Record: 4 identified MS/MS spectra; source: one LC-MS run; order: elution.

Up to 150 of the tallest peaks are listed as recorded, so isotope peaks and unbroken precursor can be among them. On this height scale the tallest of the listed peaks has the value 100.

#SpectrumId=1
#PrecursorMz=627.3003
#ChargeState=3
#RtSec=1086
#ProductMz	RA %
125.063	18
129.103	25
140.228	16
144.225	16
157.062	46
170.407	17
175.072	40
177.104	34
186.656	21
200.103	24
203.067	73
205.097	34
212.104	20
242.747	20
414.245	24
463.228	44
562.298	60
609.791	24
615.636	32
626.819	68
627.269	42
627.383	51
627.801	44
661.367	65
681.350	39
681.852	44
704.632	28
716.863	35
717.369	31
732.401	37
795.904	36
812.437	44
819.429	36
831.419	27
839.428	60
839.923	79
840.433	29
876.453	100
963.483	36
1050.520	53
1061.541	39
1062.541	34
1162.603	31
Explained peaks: 1061.54 [y9], 1162.60 [y10], 681.35 [y12²⁺], 716.86 [y13²⁺], 795.90 [y15²⁺], 839.43 [y16²⁺], 203.07 [b2], 129.10 [y1-H2O], 175.07 [a2], 681.85 [y12²⁺ iso1], 717.37 [y13²⁺ iso1], 839.92 [y16²⁺ iso1], 1062.54 [y9 iso1]
Possible peptides:
1. SDSGTAAQTSLDIDKNEK [probable, 90%]
Chemical formula: C75H126N22O34
Backbone bonds with an ion: 6 of 17
Taxon: Homo sapiens
Neutral mass: 1878.879 Da
Order not shown by the fragments: S1-D2, G4-T5, A7-Q8, S10-K18

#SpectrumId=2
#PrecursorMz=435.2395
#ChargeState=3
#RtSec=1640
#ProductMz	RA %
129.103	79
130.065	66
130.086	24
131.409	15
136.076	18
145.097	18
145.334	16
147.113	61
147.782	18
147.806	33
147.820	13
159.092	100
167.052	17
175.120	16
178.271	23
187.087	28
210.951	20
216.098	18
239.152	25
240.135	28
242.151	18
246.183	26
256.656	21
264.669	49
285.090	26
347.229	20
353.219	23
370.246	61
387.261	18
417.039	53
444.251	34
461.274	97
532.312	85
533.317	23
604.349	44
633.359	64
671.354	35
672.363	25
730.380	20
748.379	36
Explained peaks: 147.11 [y1], 246.18 [y2], 347.23 [y3], 461.27 [y4], 532.31 [y5], 633.36 [y6], 748.38 [y7], 370.25 [b3], 671.35 [b5], 129.10 [y1-H2O], 130.09 [y1-NH3], 444.25 [y4-NH3], 730.38 [y7-H2O], 239.15 [b2-H2O], 240.14 [b2-NH3], 353.22 [b3-NH3], 216.10 [int(NT)], 242.15 [int(QL)], 159.09 [immonium W], 533.32 [y5 iso1], 672.36 [b5 iso1]
Possible peptides:
1. KQLWDTANTVK [confident, 99%]
Chemical formula: C58H94N16O18
Backbone bonds with an ion: 8 of 10
Taxon: Homo sapiens
Neutral mass: 1302.697 Da
Order not shown by the fragments: K1-L3

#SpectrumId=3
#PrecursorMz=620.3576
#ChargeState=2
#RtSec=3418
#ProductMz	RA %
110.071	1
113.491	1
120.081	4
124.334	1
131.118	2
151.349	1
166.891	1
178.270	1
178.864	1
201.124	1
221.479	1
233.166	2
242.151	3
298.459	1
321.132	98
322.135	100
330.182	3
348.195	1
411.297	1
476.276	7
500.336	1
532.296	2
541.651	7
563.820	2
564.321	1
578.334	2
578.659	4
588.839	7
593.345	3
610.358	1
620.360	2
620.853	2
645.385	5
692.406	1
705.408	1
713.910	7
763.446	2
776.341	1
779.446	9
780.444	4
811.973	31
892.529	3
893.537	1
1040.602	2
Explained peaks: 593.35 [y5], 779.45 [y7], 892.53 [y8], 563.82 [y10²⁺], 201.12 [b2], 348.20 [b3], 330.18 [b3-H2O], 620.36 [parent²⁺], 120.08 [immonium F], 564.32 [y10²⁺ iso1], 780.44 [y7 iso1], 893.54 [y8 iso1]
Possible peptides:
1. LSFISVGNKFK [probable, 90%]
Chemical formula: C59H94N14O15
Backbone bonds with an ion: 5 of 10
Taxon: Homo sapiens
Neutral mass: 1238.701 Da
Order not shown by the fragments: S5-V6, G7-K11

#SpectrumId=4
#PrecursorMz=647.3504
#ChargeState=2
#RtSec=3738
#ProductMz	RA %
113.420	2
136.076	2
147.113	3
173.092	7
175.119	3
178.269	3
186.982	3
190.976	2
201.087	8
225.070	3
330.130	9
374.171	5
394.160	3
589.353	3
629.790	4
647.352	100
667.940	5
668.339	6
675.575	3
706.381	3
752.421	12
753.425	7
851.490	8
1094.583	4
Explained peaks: 147.11 [y1], 589.35 [y5], 752.42 [y6], 851.49 [y7], 201.09 [b2], 330.13 [b3], 173.09 [a2], 647.35 [parent²⁺], 394.16 [int(YET)], 136.08 [immonium Y], 753.43 [y6 iso1]
Possible peptides:
1. AEELVYETVIK [confident, 99%]
Chemical formula: C59H96N12O20
Backbone bonds with an ion: 6 of 10
Taxon: Homo sapiens
Neutral mass: 1292.686 Da
Order not shown by the fragments: A1-E2, E7-I10

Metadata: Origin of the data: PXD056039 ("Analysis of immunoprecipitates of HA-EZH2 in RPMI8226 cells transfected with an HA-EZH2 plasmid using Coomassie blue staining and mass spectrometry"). The sample analysed here came from Homo sapiens. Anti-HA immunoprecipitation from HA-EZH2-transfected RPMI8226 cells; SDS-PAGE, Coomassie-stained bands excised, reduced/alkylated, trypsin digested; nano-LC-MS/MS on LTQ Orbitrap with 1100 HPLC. Sample conditions: strain: RPMI8226; material: myeloma cell line immunoprecipitate; genotype: transfected with HA-EZH2 plasmid; treatment: anti-HA immunoprecipitation (bait HA-EZH2); extract: anti-HA immunoprecipitate, SDS-PAGE gel band, trypsin digest. Peptides were generated by digestion with trypsin. Instrument: LTQ Orbitrap; fragmentation: HCD.